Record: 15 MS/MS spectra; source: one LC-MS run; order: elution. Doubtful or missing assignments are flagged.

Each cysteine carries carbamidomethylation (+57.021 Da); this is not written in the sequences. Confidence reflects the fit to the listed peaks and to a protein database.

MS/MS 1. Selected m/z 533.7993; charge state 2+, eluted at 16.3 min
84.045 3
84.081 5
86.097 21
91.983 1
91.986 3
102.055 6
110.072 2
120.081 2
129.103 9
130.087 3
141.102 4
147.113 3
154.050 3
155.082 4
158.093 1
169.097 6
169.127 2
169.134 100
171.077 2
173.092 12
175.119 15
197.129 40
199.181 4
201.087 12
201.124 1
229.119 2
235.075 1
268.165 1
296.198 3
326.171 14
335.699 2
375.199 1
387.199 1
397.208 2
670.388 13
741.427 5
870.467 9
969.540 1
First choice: PVEAPVVAER
Assignment confidence: 99%
Other contenders: nothing close
Interpreted peaks:
169.134	a(2)
197.129	b(2)
175.119	y(1)
326.171	b(3)
670.388	y(6)
201.087	int. EA
173.092	int. EA-CO
870.467	y(8)
169.097	int. AP
102.055	immonium E
741.427	y(7)
141.102	int. AP-CO
84.045	immonium E-H2O
296.198	int. PVV
335.699	y(6)^2
397.208	b(4)
229.119	int. VE
201.124	int. VE-CO
969.540	y(9)
268.165	int. APV
375.199	y(3)
158.093	y(1)-NH3

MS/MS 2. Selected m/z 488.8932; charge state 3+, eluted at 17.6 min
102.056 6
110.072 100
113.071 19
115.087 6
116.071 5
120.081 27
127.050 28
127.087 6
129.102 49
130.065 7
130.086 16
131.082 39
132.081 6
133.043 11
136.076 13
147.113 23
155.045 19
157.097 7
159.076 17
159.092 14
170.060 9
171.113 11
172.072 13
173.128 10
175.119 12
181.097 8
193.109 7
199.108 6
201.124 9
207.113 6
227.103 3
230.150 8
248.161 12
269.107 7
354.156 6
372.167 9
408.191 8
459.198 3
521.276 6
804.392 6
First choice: ASSFHMGPELCTK
Assignment confidence: 99%
Other contenders: nothing close
Interpreted peaks:
110.072	immonium H
129.102	y(1)-H2O
131.082	a(2)
120.081	immonium F
147.113	y(1)
159.076	b(2)
130.086	y(1)-NH3
248.161	y(2)
133.043	immonium C(cam)
372.167	int. SFH
230.150	y(2)-H2O
408.191	y(3)
269.107	int. HM
102.056	immonium E
521.276	y(4)
199.108	int. PE-CO
354.156	int. SFH-H2O
804.392	y(7)
116.071	y(2)-NH3^2
227.103	int. PE
459.198	int. SSFH

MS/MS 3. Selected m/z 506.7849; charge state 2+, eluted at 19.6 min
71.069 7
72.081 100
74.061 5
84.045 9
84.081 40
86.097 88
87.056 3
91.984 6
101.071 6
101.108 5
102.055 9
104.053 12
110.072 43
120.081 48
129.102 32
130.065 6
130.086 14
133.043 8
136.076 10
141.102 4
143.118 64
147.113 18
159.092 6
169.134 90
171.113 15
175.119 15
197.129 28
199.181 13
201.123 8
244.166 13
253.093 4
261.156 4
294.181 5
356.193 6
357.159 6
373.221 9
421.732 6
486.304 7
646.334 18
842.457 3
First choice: AVPVCLPTR
Assignment confidence: 80%
Other contenders: nothing close
Interpreted peaks:
72.081	immonium V
169.134	int. VP-CO
86.097	immonium L/I
143.118	a(2)
197.129	int. VP
646.334	y(5)
171.113	b(2)
175.119	y(1)
373.221	y(3)
133.043	immonium C(cam)
486.304	y(4)
357.159	int. PVC
356.193	y(3)-NH3
421.732	y(7)^2
74.061	immonium T
842.457	y(7)

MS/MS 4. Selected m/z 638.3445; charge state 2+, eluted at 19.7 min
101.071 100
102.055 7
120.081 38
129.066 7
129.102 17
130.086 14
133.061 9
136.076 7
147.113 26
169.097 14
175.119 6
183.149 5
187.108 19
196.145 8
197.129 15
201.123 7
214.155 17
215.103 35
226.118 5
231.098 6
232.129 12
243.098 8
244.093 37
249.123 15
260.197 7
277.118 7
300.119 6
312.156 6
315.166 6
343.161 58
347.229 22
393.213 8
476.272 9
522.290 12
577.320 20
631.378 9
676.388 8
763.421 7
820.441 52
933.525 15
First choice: VN[Deamidated]QIGSVTESIK
Assignment confidence: 98%
Other contenders: nothing close
Interpreted peaks:
101.071	immonium Q
343.161	b(3)
820.441	y(8)
244.093	int. N[Deamidated]Q
215.103	b(2)
147.113	y(1)
347.229	y(3)
577.320	y(5)
187.108	a(2)
129.102	y(1)-H2O
933.525	y(9)
130.086	y(1)-NH3
522.290	y(10)-H2O^2
476.272	y(4)
676.388	y(6)
102.055	immonium E
260.197	y(2)
763.421	y(7)
201.123	int. VT
231.098	int. TE
315.166	a(3)

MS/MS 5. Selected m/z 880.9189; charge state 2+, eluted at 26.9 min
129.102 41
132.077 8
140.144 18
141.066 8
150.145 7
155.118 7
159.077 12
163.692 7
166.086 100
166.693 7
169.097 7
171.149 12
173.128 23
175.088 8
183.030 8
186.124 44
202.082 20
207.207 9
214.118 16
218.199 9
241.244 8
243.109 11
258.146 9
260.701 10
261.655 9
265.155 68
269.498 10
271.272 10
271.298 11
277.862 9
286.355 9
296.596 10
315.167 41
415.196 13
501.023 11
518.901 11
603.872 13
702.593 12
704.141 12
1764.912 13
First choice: LSNVNQMEHGETGVVF
Assignment confidence: 35%
Other contenders: nothing close
Interpreted peaks:
166.086	y(1)
265.155	y(2)
315.167	b(3)
173.128	a(2)
415.196	int. SNVN
258.146	int. TGV

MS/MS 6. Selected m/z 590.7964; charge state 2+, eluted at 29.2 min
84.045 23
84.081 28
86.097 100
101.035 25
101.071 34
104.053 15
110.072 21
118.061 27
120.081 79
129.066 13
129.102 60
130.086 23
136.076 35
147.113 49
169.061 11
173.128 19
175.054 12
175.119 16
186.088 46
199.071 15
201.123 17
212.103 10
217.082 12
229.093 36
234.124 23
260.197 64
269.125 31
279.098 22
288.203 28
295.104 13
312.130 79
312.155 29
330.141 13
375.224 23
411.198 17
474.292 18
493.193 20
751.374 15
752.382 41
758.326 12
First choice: [Carbamyl]-GQTVYDVDLK
Assignment confidence: 85%
Other contenders: nothing close
Interpreted peaks:
86.097	immonium L/I
312.130	b(3)-H2O
260.197	y(2)
129.102	y(1)-H2O
147.113	y(1)
752.382	y(6)
229.093	b(2)
136.076	immonium Y
101.071	immonium Q
84.081	immonium K-NH3
101.035	b(1)
84.045	immonium Q-NH3
130.086	y(1)-NH3
375.224	y(3)
279.098	int. YD
493.193	int. YDVD
173.128	int. TV-CO
474.292	y(4)
411.198	b(4)-H2O
201.123	int. TV
330.141	b(3)

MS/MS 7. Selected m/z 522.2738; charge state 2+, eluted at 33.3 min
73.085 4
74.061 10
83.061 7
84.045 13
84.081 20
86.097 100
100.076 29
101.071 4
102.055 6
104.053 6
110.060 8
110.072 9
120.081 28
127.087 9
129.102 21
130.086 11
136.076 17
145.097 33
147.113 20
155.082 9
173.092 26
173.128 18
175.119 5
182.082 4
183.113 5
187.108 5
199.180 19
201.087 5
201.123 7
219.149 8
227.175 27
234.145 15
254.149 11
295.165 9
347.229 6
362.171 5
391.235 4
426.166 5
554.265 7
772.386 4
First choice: ATVFN[Deamidated]YLSK
Assignment confidence: 95%
Other contenders: nothing close
Interpreted peaks:
86.097	immonium L/I
145.097	a(2)
120.081	immonium F
173.092	b(2)
129.102	y(1)-H2O
147.113	y(1)
84.081	immonium K-NH3
173.128	int. TV-CO
136.076	immonium Y
234.145	y(2)
130.086	y(1)-NH3
254.149	b(3)-H2O
74.061	immonium T
155.082	b(2)-H2O
201.123	int. TV
347.229	y(3)
183.113	int. TV-H2O
426.166	int. FN[Deamidated]Y
362.171	int. VFN[Deamidated]
772.386	y(6)

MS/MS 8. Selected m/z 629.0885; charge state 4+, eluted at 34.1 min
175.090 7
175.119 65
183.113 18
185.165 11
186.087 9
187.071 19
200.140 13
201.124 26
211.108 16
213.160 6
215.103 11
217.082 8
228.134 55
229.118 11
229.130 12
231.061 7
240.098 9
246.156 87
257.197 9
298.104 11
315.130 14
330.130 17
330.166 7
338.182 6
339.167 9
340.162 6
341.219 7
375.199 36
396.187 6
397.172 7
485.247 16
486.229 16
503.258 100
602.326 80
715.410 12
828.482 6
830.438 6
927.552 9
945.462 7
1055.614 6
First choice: KKLETDLVQVQGEVDDIVQEAR isolated at M+1
Assignment confidence: 98%
Other contenders: nothing close
Interpreted peaks:
503.258	y(4)
246.156	y(2)
602.326	y(5)
175.119	y(1)
228.134	int. VQ
375.199	y(3)
201.124	int. DL-CO
187.071	int. GE
330.130	int. VDD
485.247	y(4)-H2O
486.229	y(4)-NH3
315.130	int. QGE
200.140	int. VQ-CO
229.130	y(2)-NH3
215.103	int. VD
229.118	int. DL
185.165	int. LV-CO
186.087	int. QG
927.552	b(8)
257.197	b(2)
217.082	int. TD
945.462	y(8)
341.219	int. LVQ
231.061	int. DD
330.166	int. TDL
1055.614	b(9)
213.160	int. LV
828.482	b(7)
830.438	y(7)

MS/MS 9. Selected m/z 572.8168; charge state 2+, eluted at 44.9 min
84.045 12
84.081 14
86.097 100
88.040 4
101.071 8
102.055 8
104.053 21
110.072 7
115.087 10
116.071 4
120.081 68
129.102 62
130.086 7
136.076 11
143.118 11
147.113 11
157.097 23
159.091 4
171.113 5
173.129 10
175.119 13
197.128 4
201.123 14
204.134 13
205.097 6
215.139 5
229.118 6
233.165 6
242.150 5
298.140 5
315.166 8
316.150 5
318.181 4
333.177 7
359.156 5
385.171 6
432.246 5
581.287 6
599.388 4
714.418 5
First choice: [Carbamyl]-LSDLQLVEGK
Assignment confidence: 50%
Other contenders: nothing close
Interpreted peaks:
86.097	immonium L/I
129.102	a(1)
157.097	b(1)
84.081	immonium K-NH3
201.123	int. DL-CO
204.134	y(2)
84.045	immonium E-H2O
147.113	y(1)
102.055	immonium E
101.071	immonium Q
315.166	y(3)-H2O
130.086	y(1)-NH3
333.177	y(3)
229.118	int. DL
242.150	int. LQ
316.150	y(3)-NH3
432.246	y(4)
359.156	b(3)
88.040	immonium D

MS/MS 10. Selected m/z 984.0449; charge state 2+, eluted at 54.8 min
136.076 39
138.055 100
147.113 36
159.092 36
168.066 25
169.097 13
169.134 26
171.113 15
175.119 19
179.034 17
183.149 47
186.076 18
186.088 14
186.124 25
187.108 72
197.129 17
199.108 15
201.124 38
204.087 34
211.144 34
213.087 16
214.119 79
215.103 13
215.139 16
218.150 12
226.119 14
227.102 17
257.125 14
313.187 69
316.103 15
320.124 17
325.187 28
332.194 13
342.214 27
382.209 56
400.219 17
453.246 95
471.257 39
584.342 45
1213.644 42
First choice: [Carbamyl]-GIVSALAVPLLEEENNKK
Assignment confidence: 40%
Other contenders: nothing close
Interpreted peaks:
453.246	b(5)-H2O
214.119	b(2)
313.187	b(3)
382.209	b(4)-H2O
584.342	b(6)
1213.644	y(10)
471.257	b(5)
147.113	y(1)
186.124	a(2)
400.219	b(4)

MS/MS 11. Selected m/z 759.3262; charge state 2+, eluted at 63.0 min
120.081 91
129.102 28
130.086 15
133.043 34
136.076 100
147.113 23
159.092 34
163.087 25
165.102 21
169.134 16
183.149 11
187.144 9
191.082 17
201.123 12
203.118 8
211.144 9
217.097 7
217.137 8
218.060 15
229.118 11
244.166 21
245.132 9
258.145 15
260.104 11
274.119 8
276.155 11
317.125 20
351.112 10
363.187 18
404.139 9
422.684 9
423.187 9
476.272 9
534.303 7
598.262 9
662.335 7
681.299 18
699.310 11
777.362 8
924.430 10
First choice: [Carbamyl]-FCGWFDADLSEK
Assignment confidence: 90%
Other contenders: nothing close
Interpreted peaks:
120.081	immonium F
159.092	immonium W
133.043	immonium C(cam)
129.102	y(1)-H2O
163.087	a(1)
147.113	y(1)
363.187	y(3)
191.082	b(1)
130.086	y(1)-NH3
258.145	y(2)-H2O
218.060	int. CG
201.123	int. LS
276.155	y(2)
229.118	int. DL
924.430	y(8)
351.112	b(2)
476.272	y(4)
404.139	int. CGW
777.362	y(7)
662.335	y(6)

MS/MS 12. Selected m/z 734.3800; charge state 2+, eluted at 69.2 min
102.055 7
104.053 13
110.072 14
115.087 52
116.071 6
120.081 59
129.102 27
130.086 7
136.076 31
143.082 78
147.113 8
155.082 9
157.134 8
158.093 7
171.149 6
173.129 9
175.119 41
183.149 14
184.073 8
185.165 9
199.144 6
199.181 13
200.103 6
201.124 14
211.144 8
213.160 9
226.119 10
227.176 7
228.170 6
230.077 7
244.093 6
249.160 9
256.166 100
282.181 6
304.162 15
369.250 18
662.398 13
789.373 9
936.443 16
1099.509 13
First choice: [Carbamyl]-VLLYFNEIEER
Assignment confidence: 85%
Other contenders: nothing close
Interpreted peaks:
256.166	b(2)
143.082	b(1)
120.081	immonium F
115.087	a(1)
175.119	y(1)
136.076	immonium Y
369.250	b(3)
936.443	y(7)
304.162	y(2)
1099.509	y(8)
199.181	int. LL-CO
789.373	y(6)
102.055	immonium E
158.093	y(1)-NH3
227.176	int. LL
244.093	int. NE
228.170	a(2)

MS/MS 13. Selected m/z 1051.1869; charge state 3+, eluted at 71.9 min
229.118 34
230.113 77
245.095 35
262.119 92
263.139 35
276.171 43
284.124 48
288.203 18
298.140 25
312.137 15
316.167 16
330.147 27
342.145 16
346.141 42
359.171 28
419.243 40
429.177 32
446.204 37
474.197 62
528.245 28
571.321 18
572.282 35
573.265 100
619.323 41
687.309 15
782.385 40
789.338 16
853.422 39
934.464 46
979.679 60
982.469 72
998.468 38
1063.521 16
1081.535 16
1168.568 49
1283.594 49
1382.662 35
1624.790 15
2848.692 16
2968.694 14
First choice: QTFNVDTFKPM[Oxidation]TVEIVDSVEAYAEMLR isolated at M+2
Assignment confidence: 90%
Other contenders: nothing close
Interpreted peaks:
573.265	b(5)-NH3
262.119	int. FN
230.113	b(2)
982.469	y(8)
474.197	b(4)-NH3
1283.594	y(11)
1168.568	y(10)
276.171	int. FK
346.141	int. PM[Oxidation]T
619.323	y(5)
782.385	y(6)
419.243	y(3)
853.422	y(7)
245.095	int. PM[Oxidation]
572.282	b(5)-H2O
1382.662	y(12)
229.118	int. VE
359.171	b(3)-H2O
288.203	y(2)
1063.521	b(9)-H2O
789.338	b(7)-NH3
1081.535	b(9)
1624.790	y(14)
687.309	b(6)-H2O

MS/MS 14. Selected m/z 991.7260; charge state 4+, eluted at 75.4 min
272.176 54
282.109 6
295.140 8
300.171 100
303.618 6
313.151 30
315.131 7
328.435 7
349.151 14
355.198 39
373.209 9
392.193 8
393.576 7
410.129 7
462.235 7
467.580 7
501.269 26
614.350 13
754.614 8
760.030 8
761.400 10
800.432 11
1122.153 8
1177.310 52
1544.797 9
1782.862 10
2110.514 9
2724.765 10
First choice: IWLGGYALTDPSQASNFLWTDGSNM[Oxidation]DFSAWIQEPK isolated at M+2
Assignment confidence: 50%
Other contenders: nothing close
Interpreted peaks:
300.171	b(2)
272.176	a(2)
355.198	y(3)-H2O
313.151	int. PSQ
501.269	y(4)
349.151	int. SNF
614.350	y(5)
800.432	y(6)
761.400	b(7)
373.209	y(3)
295.140	int. PSQ-H2O
462.235	int. SNFL

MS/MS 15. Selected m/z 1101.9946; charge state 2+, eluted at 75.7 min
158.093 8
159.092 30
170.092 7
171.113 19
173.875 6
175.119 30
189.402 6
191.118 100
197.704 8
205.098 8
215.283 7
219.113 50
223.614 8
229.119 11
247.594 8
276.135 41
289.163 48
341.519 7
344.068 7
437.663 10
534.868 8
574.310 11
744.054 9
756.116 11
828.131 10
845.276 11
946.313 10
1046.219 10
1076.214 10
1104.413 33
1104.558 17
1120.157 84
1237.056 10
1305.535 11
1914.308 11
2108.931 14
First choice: AFGIDPDNM[Oxidation]FGFWDWVGGR
Assignment confidence: 55%
Other contenders: nothing close
Interpreted peaks:
191.118	a(2)
219.113	b(2)
289.163	y(3)
276.135	b(3)
175.119	y(1)
159.092	immonium W
171.113	int. GI
574.310	y(5)
229.119	int. ID
205.098	int. FG
158.093	y(1)-NH3

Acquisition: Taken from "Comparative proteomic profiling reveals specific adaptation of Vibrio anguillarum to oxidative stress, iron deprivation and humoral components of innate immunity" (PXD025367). Experimental condition: organism: Vibrio anguillarum. Protease: trypsin. MS instrument: Q Exactive | fragmentation: HCD.